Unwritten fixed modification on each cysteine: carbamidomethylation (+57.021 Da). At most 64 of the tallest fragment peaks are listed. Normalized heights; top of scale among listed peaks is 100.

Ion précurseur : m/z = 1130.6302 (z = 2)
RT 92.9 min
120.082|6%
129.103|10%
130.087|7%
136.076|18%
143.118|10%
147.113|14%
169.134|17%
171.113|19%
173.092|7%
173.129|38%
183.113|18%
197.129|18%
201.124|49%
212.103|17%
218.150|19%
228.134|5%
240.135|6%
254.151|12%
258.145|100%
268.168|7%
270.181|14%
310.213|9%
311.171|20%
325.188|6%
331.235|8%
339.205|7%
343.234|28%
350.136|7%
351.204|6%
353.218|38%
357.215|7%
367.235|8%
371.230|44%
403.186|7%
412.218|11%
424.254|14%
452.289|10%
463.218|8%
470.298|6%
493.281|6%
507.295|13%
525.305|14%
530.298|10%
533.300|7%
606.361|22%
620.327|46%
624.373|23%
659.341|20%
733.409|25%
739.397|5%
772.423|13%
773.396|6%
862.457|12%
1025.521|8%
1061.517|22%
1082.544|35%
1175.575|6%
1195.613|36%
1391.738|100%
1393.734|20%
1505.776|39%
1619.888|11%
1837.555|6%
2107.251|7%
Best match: SIGLVTALNPVLGYEISSDIAK (prob. 0.99)
Mods: none | Calculated monoisotopic mass: 2259.2362 Da | Error: +4.3 ppm | Bonds covered: 16 of 21 | From protein: Aspartate ammonia-lyase (HMPREF9195_00168, A0AA87NP35) | Stretches of unproven order: S1-I2, T6-L8, P10-V11, S18-D19
Annotation: 129.103 y1-H2O; 130.087 y1-NH3; 136.076 Y immonium; 143.118 internal IG-CO; 147.113 y1; 169.134 internal PV-CO; 171.113 internal IG; 173.092 internal TA; 173.129 a2; 183.113 b2-H2O; 197.129 internal PV; 201.124 b2; 212.103 internal NP; 218.150 y2; 228.134 internal LN; 240.135 b3-H2O; 258.145 b3; 270.181 internal GLV; 310.213 internal PVL; 311.171 internal NPV; 325.188 internal LNP; 331.235 y3; 343.234 a4; 350.136 internal GYE; 353.218 b4-H2O; 367.235 internal PVLG; 371.230 b4; 403.186 internal ISSD; 424.254 internal LNPV; 452.289 b5-H2O; 463.218 internal LGYE; 470.298 b5; 530.298 internal PVLGY; 533.300 y5; 620.327 y6; 624.373 b7-H2O; 659.341 internal PVLGYE; 733.409 y7; 862.457 y8; 1025.521 y9; 1082.544 y10; 1195.613 y11; 1391.738 y13; 1505.776 y14

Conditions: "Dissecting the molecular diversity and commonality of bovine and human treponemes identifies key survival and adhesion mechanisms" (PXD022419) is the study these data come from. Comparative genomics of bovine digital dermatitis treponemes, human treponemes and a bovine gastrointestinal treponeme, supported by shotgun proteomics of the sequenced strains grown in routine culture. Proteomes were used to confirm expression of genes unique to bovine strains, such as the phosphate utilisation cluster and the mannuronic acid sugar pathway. Sample conditions: organism: Treponema sp. T19; material: cell pellet. Protease: trypsin. Spectrometer: Q Exactive.